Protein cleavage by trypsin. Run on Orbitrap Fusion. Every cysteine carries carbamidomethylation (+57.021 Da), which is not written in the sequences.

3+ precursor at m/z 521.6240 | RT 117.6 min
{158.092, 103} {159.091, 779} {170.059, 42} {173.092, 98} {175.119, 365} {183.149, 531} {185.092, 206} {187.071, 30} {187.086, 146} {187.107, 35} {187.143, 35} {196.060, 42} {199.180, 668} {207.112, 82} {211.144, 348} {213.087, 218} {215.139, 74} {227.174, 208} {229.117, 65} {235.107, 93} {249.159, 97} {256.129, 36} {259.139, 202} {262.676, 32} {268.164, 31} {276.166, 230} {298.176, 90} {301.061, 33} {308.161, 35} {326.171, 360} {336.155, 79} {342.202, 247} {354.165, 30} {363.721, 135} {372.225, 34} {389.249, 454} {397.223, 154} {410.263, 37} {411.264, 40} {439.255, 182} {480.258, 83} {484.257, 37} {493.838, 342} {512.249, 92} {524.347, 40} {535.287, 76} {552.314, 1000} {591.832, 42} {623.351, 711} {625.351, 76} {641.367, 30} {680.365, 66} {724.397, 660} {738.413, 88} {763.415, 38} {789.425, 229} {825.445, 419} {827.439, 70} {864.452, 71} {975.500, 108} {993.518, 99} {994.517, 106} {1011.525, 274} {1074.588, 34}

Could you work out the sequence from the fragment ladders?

The neutral mass of the precursor (m/z 521.6240, 3+) is 1561.850 Da.

y-ion series, C-terminus onward, starting at 19.018 (water plus a proton):
y1 175.119: +156.101 = R
y2 276.166: +101.047 = T
y3 389.249: +113.083 = L/I
y4 552.314: +163.065 = Y
y5 623.351: +71.037 = A
y6 724.397: +101.046 = T
y7 825.445: +101.048 = T
y8 1011.525: +186.080 = W
The whole peptide (MH+) lies 551.33 above the last y ion, matching a gap that this step does not resolve

b ladder, read from the N-terminal end, beginning with a proton (1.007):
b2 227.174: +226.167 = perhaps L/I + L/I
b3 342.202: +115.028 = D
b4 439.255: +97.053 = P
b6 738.413: +299.158 = possibly L/I + W (order not shown)

From b 439.255, y 1011.525 and the neutral mass: 113.08 = L/I

Together the steps give [gap 226.167]DPLWTTAYLTR, with each open stretch written as its mass. L stands for leucine or isoleucine, which have the same mass.

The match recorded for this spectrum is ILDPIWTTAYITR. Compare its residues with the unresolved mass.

- IL: calculated 226.168, observed 226.167
The whole peptide comes to 1561.850 Da, against 1561.850 measured.

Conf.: 0.99
Ion assignments:
158.092 → y1-NH3
159.091 → imm(W)
173.092 → int TA
175.119 → y1
183.149 → int PI-CO
185.092 → int DP-CO
187.143 → int IT-CO
199.180 → a2
207.112 → int AY-CO
211.144 → int PI
213.087 → int DP
215.139 → int IT
227.174 → b2
229.117 → int LD
235.107 → int AY
259.139 → y2-NH3
276.166 → y2
326.171 → int LDP
336.155 → int TAY
342.202 → b3
372.225 → y3-NH3
389.249 → y3
397.223 → int PIW
439.255 → b4
512.249 → int DPIW
535.287 → y4-NH3
552.314 → y4
623.351 → y5
724.397 → y6
738.413 → b6
825.445 → y7
993.518 → y8-H2O
994.517 → y8-H2O 13C
1011.525 → y8